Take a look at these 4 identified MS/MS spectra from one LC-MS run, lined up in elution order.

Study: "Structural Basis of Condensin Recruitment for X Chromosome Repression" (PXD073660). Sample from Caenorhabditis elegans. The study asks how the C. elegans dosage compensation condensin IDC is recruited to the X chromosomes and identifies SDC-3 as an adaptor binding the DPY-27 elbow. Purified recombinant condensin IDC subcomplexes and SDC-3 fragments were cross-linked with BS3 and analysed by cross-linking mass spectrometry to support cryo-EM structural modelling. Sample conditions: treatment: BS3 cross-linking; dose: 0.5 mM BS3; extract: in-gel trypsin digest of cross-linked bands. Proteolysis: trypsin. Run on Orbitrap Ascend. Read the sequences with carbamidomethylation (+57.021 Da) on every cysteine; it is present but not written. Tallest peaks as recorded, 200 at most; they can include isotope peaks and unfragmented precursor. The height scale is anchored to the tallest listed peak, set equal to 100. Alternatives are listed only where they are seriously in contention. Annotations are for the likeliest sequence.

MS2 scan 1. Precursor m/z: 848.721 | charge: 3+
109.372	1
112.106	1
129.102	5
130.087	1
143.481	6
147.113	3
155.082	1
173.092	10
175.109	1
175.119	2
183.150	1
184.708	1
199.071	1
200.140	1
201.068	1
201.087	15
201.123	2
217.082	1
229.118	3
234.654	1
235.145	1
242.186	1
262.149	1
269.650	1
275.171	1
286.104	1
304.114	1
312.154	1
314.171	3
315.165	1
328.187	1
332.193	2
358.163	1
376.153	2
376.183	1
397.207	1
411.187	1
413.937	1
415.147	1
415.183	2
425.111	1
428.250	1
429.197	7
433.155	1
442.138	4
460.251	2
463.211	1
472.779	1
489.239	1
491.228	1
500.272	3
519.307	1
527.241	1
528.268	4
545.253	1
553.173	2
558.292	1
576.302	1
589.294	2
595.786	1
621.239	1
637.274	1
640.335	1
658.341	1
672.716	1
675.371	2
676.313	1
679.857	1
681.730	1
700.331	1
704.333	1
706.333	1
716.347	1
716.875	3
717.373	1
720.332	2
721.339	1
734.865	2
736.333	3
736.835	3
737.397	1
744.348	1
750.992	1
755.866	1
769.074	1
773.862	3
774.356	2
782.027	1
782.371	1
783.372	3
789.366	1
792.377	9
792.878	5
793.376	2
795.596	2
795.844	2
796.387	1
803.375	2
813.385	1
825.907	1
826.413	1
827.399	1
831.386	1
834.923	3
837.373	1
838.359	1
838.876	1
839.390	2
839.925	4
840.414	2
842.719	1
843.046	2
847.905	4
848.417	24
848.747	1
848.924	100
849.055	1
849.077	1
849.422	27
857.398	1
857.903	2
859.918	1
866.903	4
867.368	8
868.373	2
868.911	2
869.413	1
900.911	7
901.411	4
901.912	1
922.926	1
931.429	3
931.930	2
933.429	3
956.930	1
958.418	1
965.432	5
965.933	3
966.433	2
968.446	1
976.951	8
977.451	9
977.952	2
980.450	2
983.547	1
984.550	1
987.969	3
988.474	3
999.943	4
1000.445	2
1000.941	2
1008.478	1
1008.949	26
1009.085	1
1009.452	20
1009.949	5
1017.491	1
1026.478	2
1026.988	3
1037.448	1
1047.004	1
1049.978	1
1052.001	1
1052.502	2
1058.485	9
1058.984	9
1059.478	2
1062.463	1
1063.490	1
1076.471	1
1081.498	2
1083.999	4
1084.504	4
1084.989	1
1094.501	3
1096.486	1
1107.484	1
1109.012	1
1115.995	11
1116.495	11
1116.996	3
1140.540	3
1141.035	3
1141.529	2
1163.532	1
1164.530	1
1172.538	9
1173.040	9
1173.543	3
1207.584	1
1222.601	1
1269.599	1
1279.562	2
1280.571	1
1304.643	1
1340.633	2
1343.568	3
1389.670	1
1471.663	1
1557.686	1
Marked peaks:
129.102,y1-H2O
130.087,y1-NH3
147.113,y1
173.092,a2
199.071,internal SE-H2O
201.087,b2
201.123,internal LD-CO
217.082,internal SE
229.118,internal LD
242.186,internal LK
275.171,y2
286.104,internal SES-H2O
304.114,internal SES
314.171,b3
315.165,y3-NH3
328.187,internal LDV
332.193,y3
358.163,internal ELD
411.187,b4-H2O
429.197,b4
433.155,internal SESE
460.251,y4
500.272,a5
528.268,b5
589.294,y5
704.333,y12-CH4SO 2+
716.347,a7
720.332,y6
721.339,y6 iso1
736.333,y12 2+
736.835,y12 2+ iso1
744.348,b7
782.027,y20 3+
803.375,y7-CH4SO
839.390,b15 2+
842.719,precursor-H2O 3+
857.398,y14 2+
857.903,y14 2+ iso1
867.368,y7
868.373,y7 iso1
868.911,y15-CH4SO 2+
869.413,y15-CH4SO 2+ iso1
900.911,y15 2+
901.411,y15 2+ iso1
901.912,y15 2+ iso2
933.429,y16-CH4SO 2+
965.432,y16 2+
965.933,y16 2+ iso1
966.433,y16 2+ iso2
976.951,y17-CH4SO 2+
977.451,y17-CH4SO 2+ iso1
977.952,y17-CH4SO 2+ iso2
980.450,y8
999.943,y17-H2O 2+
1000.445,y17-H2O 2+ iso1
1000.941,y17-H2O 2+ iso2
1008.949,y17 2+
1009.452,y17 2+ iso1
1009.949,y17 2+ iso2
1026.478,y18-CH4SO 2+
1026.988,y18-CH4SO 2+ iso1
1049.978,y18-NH3 2+
1058.485,y18 2+
1058.984,y18 2+ iso1
1059.478,y18 2+ iso2
1063.490,y9-H2O
1081.498,y9
1083.999,y19-CH4SO 2+
1084.504,y19-CH4SO 2+ iso1
1107.484,y19-NH3 2+
1115.995,y19 2+
1116.495,y19 2+ iso1
1116.996,y19 2+ iso2
1140.540,y20-CH4SO 2+
1141.035,y20-CH4SO 2+ iso1
1141.529,y20-CH4SO 2+ iso2
1163.532,y20-H2O 2+
1164.530,y10-CH4SO
1172.538,y20 2+
1173.040,y20 2+ iso1
1173.543,y20 2+ iso2
1279.562,y11-CH4SO
1280.571,y11-CH4SO iso1
1343.568,y11
1471.663,y12
Plausible peptides:
- AELDVSESELKDM[+15.9949]TIM[+15.9949]MEQGQK (confidence 0.85)
- AELDVSESELKDM[+15.9949]TIMM[+15.9949]EQGQK (confidence 0.10)
The site of the modification is ambiguous.
Species: Caenorhabditis elegans
Residues the ladder does not order: A1-E2, E9-L10, D12-M13

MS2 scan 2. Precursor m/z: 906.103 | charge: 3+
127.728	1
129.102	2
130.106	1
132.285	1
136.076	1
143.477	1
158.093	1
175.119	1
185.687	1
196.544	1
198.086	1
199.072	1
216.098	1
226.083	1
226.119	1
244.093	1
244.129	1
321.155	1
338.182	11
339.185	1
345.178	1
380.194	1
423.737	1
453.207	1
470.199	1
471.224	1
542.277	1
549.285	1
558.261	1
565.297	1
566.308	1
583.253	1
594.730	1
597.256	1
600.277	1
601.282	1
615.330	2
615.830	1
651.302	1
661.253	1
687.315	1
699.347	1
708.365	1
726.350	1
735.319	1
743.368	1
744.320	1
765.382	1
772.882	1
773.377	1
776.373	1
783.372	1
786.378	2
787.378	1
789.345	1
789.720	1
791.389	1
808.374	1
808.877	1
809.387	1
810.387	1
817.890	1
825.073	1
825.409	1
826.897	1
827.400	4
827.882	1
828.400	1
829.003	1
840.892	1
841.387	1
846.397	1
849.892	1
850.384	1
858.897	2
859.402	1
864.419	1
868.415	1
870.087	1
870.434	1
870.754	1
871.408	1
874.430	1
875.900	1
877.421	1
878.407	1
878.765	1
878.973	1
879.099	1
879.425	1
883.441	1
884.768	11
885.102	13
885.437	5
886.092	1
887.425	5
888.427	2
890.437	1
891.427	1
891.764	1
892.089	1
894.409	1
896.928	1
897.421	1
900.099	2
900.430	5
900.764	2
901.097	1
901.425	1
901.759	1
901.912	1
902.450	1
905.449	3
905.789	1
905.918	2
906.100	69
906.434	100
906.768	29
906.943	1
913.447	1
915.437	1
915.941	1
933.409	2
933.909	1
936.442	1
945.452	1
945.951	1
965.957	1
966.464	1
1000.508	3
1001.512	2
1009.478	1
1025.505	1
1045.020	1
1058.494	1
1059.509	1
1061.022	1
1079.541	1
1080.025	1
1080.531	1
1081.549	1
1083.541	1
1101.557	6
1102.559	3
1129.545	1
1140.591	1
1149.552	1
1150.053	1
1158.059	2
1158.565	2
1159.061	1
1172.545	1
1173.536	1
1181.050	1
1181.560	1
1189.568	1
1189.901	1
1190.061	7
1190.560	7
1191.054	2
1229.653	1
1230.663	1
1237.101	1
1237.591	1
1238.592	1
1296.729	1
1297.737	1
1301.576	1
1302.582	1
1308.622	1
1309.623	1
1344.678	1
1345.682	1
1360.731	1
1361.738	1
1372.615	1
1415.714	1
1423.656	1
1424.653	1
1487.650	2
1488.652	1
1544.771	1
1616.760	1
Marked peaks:
136.076,imm. Y
158.093,y1-NH3
175.119,y1
216.098,a2
226.083,b2-H2O
244.093,b2
244.129,internal DK
321.155,y2-NH3
338.182,y2
339.185,y2 iso1
345.178,internal DKT
453.207,y3
542.277,y9-H2O 2+
558.261,b5
583.253,y4-NH3
600.277,y4
601.282,y4 iso1
615.330,y10 2+
615.830,y10 2+ iso1
661.253,internal PTM[+15.9949]EAD
699.347,y5
708.365,y12 2+
726.350,b7
735.319,b14-H2O 2+
744.320,b14 2+
772.882,y13 2+
773.377,y13 2+ iso1
786.378,y6
787.378,y6 iso1
791.389,y21 3+
808.374,b15 2+
808.877,b15 2+ iso1
809.387,b8-H2O
810.387,b8-H2O iso1
825.073,y22 3+
825.409,y22 3+ iso1
827.400,b8
828.400,b8 iso1
846.397,y14 2+
849.892,b16-H2O 2+
850.384,b16-NH3 2+
858.897,b16 2+
859.402,b16 2+ iso1
884.768,precursor-CH4SO 3+
885.102,precursor-CH4SO 3+ iso1
885.437,precursor-CH4SO 3+ iso2
887.425,y7
888.427,y7 iso1
896.928,y15 2+
900.099,precursor-H2O 3+
900.430,precursor-NH3 3+
900.764,precursor-NH3 3+ iso1
901.097,precursor-NH3 3+ iso2
901.425,precursor-NH3 3+ iso3
906.100,precursor 3+
906.434,precursor 3+ iso1
906.768,precursor 3+ iso2
913.447,y16-CH4SO 2+
915.437,b17 2+
915.941,b17 2+ iso1
936.442,y16-H2O 2+
945.452,y16 2+
945.951,y16 2+ iso1
965.957,b18 2+
1000.508,y8
1001.512,y8 iso1
1009.478,b19 2+
1025.505,b10
1080.025,y19 2+
1080.531,y19 2+ iso1
1083.541,y9-H2O
1101.557,y9
1102.559,y9 iso1
1149.552,y20-NH3 2+
1150.053,y20-NH3 2+ iso1
1158.059,y20 2+
1158.565,y20 2+ iso1
1159.061,y20 2+ iso2
1172.545,b11
1181.050,b22-H2O 2+
1181.560,b22-H2O 2+ iso1
1190.061,b22 2+
1190.560,b22 2+ iso1
1191.054,b22 2+ iso2
1229.653,y10
1230.663,y10 iso1
1237.101,y22 2+
1301.576,b12
1302.582,b12 iso1
1308.622,b13-CH4SO
1309.623,b13-CH4SO iso1
1344.678,y11
1345.682,y11 iso1
1372.615,b13
1415.714,y12
1487.650,b14
1488.652,b14 iso1
1544.771,y13
Plausible peptides:
- NETGRPATPTM[+15.9949]EADKTLTSVFDYR (confidence 0.99)
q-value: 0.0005
Species: Caenorhabditis elegans
Residues the ladder does not order: N1-E2, P6-A7

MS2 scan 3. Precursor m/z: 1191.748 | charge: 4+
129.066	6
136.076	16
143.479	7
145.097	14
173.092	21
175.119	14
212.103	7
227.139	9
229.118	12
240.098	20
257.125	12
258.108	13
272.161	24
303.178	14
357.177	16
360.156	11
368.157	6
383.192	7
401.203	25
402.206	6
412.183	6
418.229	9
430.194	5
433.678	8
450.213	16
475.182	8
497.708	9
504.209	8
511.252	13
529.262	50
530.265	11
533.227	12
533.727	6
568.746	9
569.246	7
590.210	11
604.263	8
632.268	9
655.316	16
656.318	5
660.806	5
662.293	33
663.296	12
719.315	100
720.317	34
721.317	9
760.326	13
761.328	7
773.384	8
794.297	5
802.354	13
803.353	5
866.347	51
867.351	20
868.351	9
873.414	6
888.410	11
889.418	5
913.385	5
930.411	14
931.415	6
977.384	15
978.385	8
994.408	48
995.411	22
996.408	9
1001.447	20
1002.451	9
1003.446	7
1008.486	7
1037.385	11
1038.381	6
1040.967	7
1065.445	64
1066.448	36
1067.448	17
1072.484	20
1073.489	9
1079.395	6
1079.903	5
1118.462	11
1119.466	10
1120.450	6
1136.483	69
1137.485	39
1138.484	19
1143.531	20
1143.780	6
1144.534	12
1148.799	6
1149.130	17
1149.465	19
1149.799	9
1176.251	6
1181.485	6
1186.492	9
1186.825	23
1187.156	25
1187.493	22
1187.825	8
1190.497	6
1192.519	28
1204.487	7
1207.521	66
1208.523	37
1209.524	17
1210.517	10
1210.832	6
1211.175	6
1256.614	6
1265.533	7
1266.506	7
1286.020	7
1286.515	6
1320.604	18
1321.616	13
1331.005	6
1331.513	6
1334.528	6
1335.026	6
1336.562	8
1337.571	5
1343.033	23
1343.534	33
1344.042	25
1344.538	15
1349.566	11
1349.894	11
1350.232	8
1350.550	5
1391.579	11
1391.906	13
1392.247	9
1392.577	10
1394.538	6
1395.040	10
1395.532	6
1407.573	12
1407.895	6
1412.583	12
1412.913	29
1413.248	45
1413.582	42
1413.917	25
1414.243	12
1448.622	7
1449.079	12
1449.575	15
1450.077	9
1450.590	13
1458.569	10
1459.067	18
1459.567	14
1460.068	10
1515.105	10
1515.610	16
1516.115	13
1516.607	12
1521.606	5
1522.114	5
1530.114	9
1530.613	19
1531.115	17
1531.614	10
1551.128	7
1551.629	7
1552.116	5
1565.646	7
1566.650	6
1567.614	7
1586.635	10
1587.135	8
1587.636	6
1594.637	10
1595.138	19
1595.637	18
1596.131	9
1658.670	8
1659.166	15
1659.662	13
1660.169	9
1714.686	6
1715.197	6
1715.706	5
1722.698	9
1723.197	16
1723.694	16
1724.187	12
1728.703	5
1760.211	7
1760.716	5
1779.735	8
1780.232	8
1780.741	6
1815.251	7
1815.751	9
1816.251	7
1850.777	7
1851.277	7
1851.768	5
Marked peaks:
136.076,imm. Y
145.097,a2
173.092,b2
175.119,y1
212.103,internal PN
229.118,internal VE
240.098,internal EQ-H2O
257.125,internal QQ
258.108,internal EQ
272.161,b3
303.178,y2
357.177,internal VEQ
360.156,internal PFD
383.192,b4-H2O
401.203,b4
402.206,b4 iso1
433.678,y7 2+
450.213,y3
475.182,internal PFDD
497.708,y8 2+
504.209,internal PNYE
511.252,b5-H2O
529.262,b5
530.265,b5 iso1
533.227,y9 2+
533.727,y9 2+ iso1
568.746,y10 2+
569.246,y10 2+ iso1
590.210,internal PFDDD
604.263,y11 2+
632.268,internal PNYEQ
655.316,y6-CH4SO
656.318,y6-CH4SO iso1
660.806,y12 2+
662.293,y5
663.296,y5 iso1
719.315,y6
720.317,y6 iso1
721.317,y6 iso2
760.326,internal PNYEQQ
761.328,internal PNYEQQ iso1
773.384,b7
802.354,y7-CH4SO
803.353,y7-CH4SO iso1
866.347,y7
867.351,y7 iso1
868.351,y7 iso2
888.410,b8
889.418,b8 iso1
930.411,y8-CH4SO
931.415,y8-CH4SO iso1
977.384,y8-NH3
978.385,y8-NH3 iso1
994.408,y8
995.411,y8 iso1
996.408,y8 iso2
1001.447,y9-CH4SO
1002.451,y9-CH4SO iso1
1003.446,y9-CH4SO iso2
1065.445,y9
1066.448,y9 iso1
1067.448,y9 iso2
1072.484,y10-CH4SO
1073.489,y10-CH4SO iso1
1118.462,b10
1119.466,b10 iso1
1136.483,y10
1137.485,y10 iso1
1138.484,y10 iso2
1207.521,y11
1208.523,y11 iso1
1209.524,y11 iso2
1210.517,y11 iso3
1265.533,b11
1320.604,y12
1321.616,y12 iso1
1334.528,b22-NH3 2+
1335.026,b22-NH3 2+ iso1
1336.562,b12
1337.571,b12 iso1
1343.033,b22 2+
1343.534,b22 2+ iso1
1344.042,b22 2+ iso2
1344.538,b22 2+ iso3
1412.583,y35 3+
1412.913,y35 3+ iso1
1413.248,y35 3+ iso2
1413.582,y35 3+ iso3
1521.606,b25-NH3 2+
1522.114,b25-NH3 2+ iso1
1530.114,b25 2+
1530.613,b25 2+ iso1
1531.115,b25 2+ iso2
1531.614,b25 2+ iso3
1565.646,b14
1566.650,b14 iso1
1594.637,b26 2+
1595.138,b26 2+ iso1
1595.637,b26 2+ iso2
1596.131,b26 2+ iso3
1658.670,b27 2+
1659.166,b27 2+ iso1
1659.662,b27 2+ iso2
1660.169,b27 2+ iso3
1722.698,b28 2+
1723.197,b28 2+ iso1
1723.694,b28 2+ iso2
1724.187,b28 2+ iso3
1728.703,b15
1815.251,y30-NH3 2+
1815.751,y30-NH3 2+ iso1
1816.251,y30-NH3 2+ iso2
Plausible peptides:
- TAVEQPFDDDFANDYYDEDRYDPNYEQQLAAAQM[+15.9949]GPDM[+15.9949]QR (confidence 0.99)
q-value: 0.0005
Species: Caenorhabditis elegans
Residues the ladder does not order: T1-A2, P6-F7, N13-D14, Y16-D22, P23-Y25, P36-D37

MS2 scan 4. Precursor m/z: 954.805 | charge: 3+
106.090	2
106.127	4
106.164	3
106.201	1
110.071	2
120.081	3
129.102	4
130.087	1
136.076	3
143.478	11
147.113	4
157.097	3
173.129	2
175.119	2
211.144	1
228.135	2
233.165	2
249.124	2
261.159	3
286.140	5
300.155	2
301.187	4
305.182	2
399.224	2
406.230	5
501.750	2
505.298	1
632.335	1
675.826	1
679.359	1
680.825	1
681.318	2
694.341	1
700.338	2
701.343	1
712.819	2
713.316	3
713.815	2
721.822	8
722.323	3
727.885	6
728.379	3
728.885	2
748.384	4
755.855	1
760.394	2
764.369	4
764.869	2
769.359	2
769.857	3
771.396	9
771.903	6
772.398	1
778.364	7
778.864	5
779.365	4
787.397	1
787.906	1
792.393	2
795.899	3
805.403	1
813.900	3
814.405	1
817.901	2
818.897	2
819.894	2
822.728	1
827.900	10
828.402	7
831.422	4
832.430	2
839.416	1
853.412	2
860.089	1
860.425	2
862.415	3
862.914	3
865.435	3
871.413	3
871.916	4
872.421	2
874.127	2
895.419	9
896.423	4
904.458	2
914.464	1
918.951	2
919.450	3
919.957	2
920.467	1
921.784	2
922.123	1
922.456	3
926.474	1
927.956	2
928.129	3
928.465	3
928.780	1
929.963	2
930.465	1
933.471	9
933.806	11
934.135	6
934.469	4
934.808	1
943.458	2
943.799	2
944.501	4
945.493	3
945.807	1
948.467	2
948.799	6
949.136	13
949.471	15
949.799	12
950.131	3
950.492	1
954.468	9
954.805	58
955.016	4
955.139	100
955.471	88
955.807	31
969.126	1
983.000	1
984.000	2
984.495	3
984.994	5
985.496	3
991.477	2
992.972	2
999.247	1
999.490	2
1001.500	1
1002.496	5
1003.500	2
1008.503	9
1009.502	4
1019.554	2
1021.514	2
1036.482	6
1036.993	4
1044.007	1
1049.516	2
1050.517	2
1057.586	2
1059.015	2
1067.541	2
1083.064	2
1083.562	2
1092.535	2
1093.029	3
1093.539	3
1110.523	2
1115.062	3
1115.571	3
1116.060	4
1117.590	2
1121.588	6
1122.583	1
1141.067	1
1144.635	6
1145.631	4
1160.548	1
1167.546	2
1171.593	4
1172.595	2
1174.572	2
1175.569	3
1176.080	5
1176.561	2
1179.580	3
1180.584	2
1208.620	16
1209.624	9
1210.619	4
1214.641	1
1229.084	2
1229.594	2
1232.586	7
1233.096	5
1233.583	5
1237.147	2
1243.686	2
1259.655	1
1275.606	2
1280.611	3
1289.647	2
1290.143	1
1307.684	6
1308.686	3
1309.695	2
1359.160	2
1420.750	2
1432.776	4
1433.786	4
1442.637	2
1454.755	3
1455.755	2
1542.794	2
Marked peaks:
120.081,imm. F
129.102,y1-H2O
130.087,y1-NH3
136.076,imm. Y
147.113,y1
157.097,internal GV
249.124,a2
305.182,y3
406.230,y4
505.298,y5
712.819,b12-H2O 2+
713.316,b12-NH3 2+
713.815,b12-NH3 2+ iso1
721.822,b12 2+
722.323,b12 2+ iso1
748.384,y7
769.359,b13-H2O 2+
769.857,b13-NH3 2+
778.364,b13 2+
778.864,b13 2+ iso1
779.365,b13 2+ iso2
818.897,b14-H2O 2+
827.900,b14 2+
828.402,b14 2+ iso1
831.422,y8-CH4SO
832.430,y8-CH4SO iso1
862.415,b15-H2O 2+
862.914,b15-H2O 2+ iso1
871.413,b15 2+
871.916,b15 2+ iso1
872.421,b15 2+ iso2
895.419,y8
896.423,y8 iso1
918.951,b16-H2O 2+
919.450,b16-NH3 2+
919.957,b16-NH3 2+ iso1
927.956,b16 2+
928.465,b16 2+ iso1
933.471,precursor-CH4SO 3+
933.806,precursor-CH4SO 3+ iso1
934.135,precursor-CH4SO 3+ iso2
934.469,precursor-CH4SO 3+ iso3
944.501,y9-CH4SO
948.799,precursor-H2O 3+
949.136,precursor-NH3 3+
949.471,precursor-NH3 3+ iso1
949.799,precursor-NH3 3+ iso2
950.131,precursor-NH3 3+ iso3
954.805,precursor 3+
955.139,precursor 3+ iso1
955.471,precursor 3+ iso2
955.807,precursor 3+ iso3
984.495,b17 2+
984.994,b17 2+ iso1
985.496,b17 2+ iso2
991.477,y9-NH3
1008.503,y9
1009.502,y9 iso1
1057.586,y10-CH4SO
1083.064,y20-CH4SO 2+
1083.562,y20-CH4SO 2+ iso1
1115.062,y20 2+
1115.571,y20 2+ iso1
1121.588,y10
1122.583,y10 iso1
1208.620,y11
1209.624,y11 iso1
1210.619,y11 iso2
1229.084,b21 2+
1229.594,b21 2+ iso1
1243.686,y12-CH4SO
1307.684,y12
1308.686,y12 iso1
1309.695,y12 iso2
1442.637,b12
Plausible peptides:
- EFDNKGVRDYAM[+15.9949]IVSLLM[+15.9949]NEVTSAK (confidence 0.99)
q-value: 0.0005
Species: Caenorhabditis elegans
Residues the ladder does not order: E1-K5, G6-M12, N19-E20, S23-A24